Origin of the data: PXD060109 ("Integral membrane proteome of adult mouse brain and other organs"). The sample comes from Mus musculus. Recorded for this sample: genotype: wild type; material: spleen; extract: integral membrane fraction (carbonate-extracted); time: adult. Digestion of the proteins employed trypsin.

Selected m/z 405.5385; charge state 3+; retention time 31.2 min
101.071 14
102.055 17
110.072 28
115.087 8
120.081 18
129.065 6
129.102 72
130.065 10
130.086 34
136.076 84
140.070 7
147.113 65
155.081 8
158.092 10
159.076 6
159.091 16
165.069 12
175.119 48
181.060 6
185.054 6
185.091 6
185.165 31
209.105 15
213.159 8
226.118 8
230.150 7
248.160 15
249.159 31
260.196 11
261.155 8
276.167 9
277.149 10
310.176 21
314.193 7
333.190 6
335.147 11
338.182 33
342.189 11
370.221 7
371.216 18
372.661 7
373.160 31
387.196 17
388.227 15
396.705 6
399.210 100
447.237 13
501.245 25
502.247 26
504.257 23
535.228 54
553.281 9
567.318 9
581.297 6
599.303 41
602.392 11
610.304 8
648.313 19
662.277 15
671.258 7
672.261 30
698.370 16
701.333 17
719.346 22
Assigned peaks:
129.102 y1-H2O
130.086 y1-NH3
147.113 y1
159.091 imm. W
226.118 internal AGP
277.149 b7 2+
314.193 a4
333.190 y2
342.189 b4
371.216 a5
399.210 b5
447.237 y4
501.245 y12 2+
504.257 y5
553.281 b7
610.304 b8
701.333 y8-H2O
719.346 y8
Top hit: RGGAGPGGTGGGWK, secure
Mods: none; Theoretical neutral mass: 1213.5952 Da; Precursor error: -1.3 ppm; Explained intensity: 36%; Bond coverage: 10 of 13; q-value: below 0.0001; Observed mass: 1213.594 Da